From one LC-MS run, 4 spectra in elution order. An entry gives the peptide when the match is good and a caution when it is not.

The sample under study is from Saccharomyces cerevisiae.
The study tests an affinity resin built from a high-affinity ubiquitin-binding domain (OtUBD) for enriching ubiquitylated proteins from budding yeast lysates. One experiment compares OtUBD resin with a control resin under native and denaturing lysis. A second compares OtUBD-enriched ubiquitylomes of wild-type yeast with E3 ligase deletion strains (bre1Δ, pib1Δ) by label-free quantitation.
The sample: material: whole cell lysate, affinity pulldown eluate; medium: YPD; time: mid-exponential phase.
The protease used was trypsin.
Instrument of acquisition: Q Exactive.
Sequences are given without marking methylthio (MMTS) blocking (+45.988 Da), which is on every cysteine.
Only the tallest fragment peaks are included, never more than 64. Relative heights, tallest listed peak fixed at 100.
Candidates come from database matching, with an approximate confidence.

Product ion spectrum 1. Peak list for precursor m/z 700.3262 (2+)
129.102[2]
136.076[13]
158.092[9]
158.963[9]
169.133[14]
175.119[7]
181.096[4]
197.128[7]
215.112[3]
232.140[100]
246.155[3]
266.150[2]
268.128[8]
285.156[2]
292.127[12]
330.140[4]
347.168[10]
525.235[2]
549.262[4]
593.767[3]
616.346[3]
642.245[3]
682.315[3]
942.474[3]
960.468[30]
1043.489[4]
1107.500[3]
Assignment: YQM[Oxidation]PSNLSSEAR as its M+1 isotope 70%
Neutral mass: 1398.638 Da (M+1 peak)
Assignments: y1 (175.119), y2 (246.155), y5 (549.262), y9 (960.468), y10 (1107.500), b2 (292.127), y1-17 (158.092), imm. Y (136.076)

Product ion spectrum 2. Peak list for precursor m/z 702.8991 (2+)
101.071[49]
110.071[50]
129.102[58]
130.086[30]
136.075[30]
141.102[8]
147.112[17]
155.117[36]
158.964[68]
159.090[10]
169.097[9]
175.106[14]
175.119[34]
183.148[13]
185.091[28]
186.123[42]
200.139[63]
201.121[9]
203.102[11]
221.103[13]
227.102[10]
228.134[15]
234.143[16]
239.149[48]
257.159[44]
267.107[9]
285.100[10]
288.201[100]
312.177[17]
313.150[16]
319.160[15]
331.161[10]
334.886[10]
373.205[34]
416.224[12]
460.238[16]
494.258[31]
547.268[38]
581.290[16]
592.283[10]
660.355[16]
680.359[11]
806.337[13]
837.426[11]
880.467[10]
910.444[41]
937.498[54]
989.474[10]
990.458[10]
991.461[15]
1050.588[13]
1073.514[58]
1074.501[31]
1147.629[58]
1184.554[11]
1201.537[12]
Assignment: GKAPIGTVVSPYSK as its M+1 isotope 99%
Molecular formula: C64H106N16O19; Matched intensity: 34%; Taxon: Saccharomyces cerevisiae; Neutral mass: 1403.784 Da (M+1 peak)
Assignments: y1 (147.112), y2 (234.143), y4 (494.258), y5 (581.290), y6 (680.359), y8 (880.467), y9 (937.498), y10 (1050.588), y11 (1147.629), b2 (186.123), b3 (257.159), y1-18 (129.102), y1-17 (130.086), b2-17 (169.097), b3-18 (239.149), imm. Y (136.075)

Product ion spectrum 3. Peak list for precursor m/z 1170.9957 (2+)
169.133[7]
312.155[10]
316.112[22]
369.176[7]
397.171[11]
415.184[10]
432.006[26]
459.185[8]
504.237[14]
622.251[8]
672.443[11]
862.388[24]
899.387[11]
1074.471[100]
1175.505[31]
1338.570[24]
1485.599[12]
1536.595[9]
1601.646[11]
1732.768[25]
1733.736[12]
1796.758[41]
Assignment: EGEVEPVDM[Oxidation]YTPDTAADEEAR as its M+1 isotope 90%
Molecular formula: C96H146N24O42S; Matched intensity: 73%; Taxon: Saccharomyces cerevisiae; Neutral mass: 2339.977 Da (M+1 peak)
Assignments: y4 (504.237), y8 (862.388), y10 (1074.471), y11 (1175.505), y12 (1338.570), y13 (1485.599), y16 (1796.758), b3 (316.112), b4 (415.184), b4-18 (397.171), internal PVD (312.155), internal PVDM[Oxidation] (459.185), internal PVDM[Oxidation]Y (622.251)

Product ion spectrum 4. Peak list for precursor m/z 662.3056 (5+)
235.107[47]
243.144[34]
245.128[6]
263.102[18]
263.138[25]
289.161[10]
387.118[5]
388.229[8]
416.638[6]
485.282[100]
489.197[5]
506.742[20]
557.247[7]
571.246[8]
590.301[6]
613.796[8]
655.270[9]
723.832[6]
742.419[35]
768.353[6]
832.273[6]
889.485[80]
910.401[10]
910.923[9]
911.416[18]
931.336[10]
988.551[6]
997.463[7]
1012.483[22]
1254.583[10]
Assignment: SFFDESDPNKAHLPEFN[Deamidated]GCHVFGSIPVNR 85%
Molecular formula: C147H211N39O45S2; Mass error: +1.6 ppm; Matched intensity: 64%; Taxon: Saccharomyces cerevisiae; Neutral mass: 3306.492 Da
Assignments: y2 (289.161), y3 (388.229), y4 (485.282), y4^2 (243.144), y7 (742.419), y8 (889.485), y9 (988.551), y13^2 (723.832), b2 (235.107), internal FD (263.102), internal PEFN[Deamidated] (489.197)